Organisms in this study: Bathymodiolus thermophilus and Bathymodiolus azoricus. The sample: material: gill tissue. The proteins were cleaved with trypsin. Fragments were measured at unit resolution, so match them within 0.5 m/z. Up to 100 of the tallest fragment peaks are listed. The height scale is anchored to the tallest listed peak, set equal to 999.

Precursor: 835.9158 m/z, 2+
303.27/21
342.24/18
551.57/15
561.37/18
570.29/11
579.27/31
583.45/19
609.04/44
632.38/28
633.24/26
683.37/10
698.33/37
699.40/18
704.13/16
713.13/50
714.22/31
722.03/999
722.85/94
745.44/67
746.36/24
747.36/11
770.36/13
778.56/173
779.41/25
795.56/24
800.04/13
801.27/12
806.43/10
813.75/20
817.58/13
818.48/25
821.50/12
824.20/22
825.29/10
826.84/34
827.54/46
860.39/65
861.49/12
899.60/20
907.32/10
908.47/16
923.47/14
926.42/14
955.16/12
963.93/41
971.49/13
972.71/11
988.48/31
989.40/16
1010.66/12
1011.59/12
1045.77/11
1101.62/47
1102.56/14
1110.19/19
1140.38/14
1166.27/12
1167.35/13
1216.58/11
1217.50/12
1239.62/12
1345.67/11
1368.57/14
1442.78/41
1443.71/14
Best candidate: DIPEDLQDLAEEKR - 0.99
Mods: none; Molecular formula: C70H115N19O28; Calculated monoisotopic mass: 1669.8159 Da; Measured neutral mass: 1669.817 Da; Residues whose order the peaks leave open: P3-E4, A10-E12, K13-R14
Fragment matches: 303.27 y2, 632.38 y5, 745.44 y6, 860.39 y7, 988.48 y8, 1101.62 y9, 609.04 y10²⁺, 1442.78 y12, 722.03 y12²⁺, 778.56 y13²⁺, 826.84 parent-H2O²⁺, 746.36 y6 M+1, 861.49 y7 M+1, 989.40 y8 M+1, 1102.56 y9 M+1, 1443.71 y12 M+1